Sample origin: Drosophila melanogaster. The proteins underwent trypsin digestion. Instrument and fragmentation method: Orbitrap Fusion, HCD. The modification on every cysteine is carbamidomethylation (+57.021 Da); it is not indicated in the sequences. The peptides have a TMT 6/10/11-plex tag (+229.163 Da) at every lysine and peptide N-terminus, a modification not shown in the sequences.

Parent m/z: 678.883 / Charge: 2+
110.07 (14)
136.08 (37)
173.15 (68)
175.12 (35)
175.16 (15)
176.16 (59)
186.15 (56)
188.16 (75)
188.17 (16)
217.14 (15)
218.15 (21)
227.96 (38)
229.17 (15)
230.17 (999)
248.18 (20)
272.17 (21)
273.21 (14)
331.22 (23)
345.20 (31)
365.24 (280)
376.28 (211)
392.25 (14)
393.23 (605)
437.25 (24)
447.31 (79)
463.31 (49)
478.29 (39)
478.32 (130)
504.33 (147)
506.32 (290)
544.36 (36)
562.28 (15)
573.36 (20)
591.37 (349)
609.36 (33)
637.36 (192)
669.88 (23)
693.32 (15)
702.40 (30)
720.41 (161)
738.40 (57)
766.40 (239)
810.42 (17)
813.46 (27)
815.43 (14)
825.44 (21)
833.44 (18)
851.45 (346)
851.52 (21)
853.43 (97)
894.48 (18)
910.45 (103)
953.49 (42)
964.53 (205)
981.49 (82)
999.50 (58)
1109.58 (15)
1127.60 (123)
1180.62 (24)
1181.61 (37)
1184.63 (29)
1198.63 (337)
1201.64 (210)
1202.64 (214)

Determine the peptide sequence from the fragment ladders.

The precursor ion at m/z 678.883 carries charge 2+, so its neutral mass is 1355.751 Da.

Reading the y ions from the C-terminus, with water plus a proton (19.018) as the start:
y1 376.28: +357.26 = K(+229.16)
y2 447.31: +71.03 = A
y3 504.33: +57.02 = G
y4 591.37: +87.04 = S
y5 720.41: +129.04 = E
y6 851.45: +131.04 = M
y7 964.53: +113.08 = L/I
Delta mass, final y ion to intact peptide (MH+): 392.23 = Y with the terminal +229.16

From the N-terminus, the b series, with one proton (1.007) as its origin:
b1 393.23: +392.22 = Y with the terminal +229.16
b2 506.32: +113.09 = L/I
b3 637.36: +131.04 = M
b4 766.40: +129.04 = E
b5 853.43: +87.03 = S
b6 910.45: +57.02 = G
b7 981.49: +71.04 = A
Subtracting water and the last b ion from MH+: 357.26 = K(+229.16)

The peptide comes out as YIMESGAK, calculated mass 1355.752 Da. Note that the steps do not separate L from I.

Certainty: firm, 99%
Fragment ions: intact tag at 230.17, b1 at 393.23, y4 at 591.37, y6 at 851.45, b2 at 506.32, a1 at 365.24, b4 at 766.40, y1 at 376.28, y7 at 964.53, b3 at 637.36, y5 at 720.41, y3 at 504.33, a2 at 478.32, b6 at 910.45, b5 at 853.43, b7 at 981.49, y2 at 447.31, a4 at 738.40, a7 at 953.49, imm(Y) at 136.08, a3 at 609.36, y5-H2O at 702.40, p-H2O²⁺ at 669.88, a5 at 825.44, y4-H2O at 573.36, y6-H2O at 833.44